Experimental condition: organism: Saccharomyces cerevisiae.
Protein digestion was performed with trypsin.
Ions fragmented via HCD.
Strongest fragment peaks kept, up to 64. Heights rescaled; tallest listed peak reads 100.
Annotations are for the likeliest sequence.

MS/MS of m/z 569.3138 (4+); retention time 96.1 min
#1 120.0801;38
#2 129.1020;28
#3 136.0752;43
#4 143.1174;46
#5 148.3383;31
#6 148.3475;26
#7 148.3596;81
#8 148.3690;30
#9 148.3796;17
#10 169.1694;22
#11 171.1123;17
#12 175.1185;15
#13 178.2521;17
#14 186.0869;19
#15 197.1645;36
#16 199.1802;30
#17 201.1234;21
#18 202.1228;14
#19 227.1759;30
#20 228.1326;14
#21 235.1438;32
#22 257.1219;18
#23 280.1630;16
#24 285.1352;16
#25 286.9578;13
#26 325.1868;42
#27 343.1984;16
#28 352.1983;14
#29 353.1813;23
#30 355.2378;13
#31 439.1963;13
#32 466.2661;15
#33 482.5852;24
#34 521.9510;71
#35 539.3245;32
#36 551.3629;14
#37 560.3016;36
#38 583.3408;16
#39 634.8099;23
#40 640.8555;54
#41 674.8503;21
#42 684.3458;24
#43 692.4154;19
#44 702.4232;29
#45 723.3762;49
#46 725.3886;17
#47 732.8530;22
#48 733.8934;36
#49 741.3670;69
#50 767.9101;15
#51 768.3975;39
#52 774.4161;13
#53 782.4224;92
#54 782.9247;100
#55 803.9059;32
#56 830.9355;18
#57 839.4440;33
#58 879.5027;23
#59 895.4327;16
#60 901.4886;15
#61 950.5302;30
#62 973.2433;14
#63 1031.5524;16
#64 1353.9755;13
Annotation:
782.9247,y13^2 iso1
782.4224,y13^2
521.9510,y13^3
640.8555,y11^2
325.1868,INP internal
733.8934,y12^2
839.4440,y14^2
702.4232,y6
353.1813,b4-H2O
830.9355,y14-NH3^2
725.3886,y12-NH3^2
583.3408,y10^2
343.1984,y6-NH3^2
466.2661,b5-H2O
175.1185,y1
Best hit: EGAILINPWDINHVAQSIKR
Match probability: 0.90
Chemical formula: C102H164N30O29 | Theoretical neutral mass: 2273.2280 Da | Bond coverage: 7 of 19 | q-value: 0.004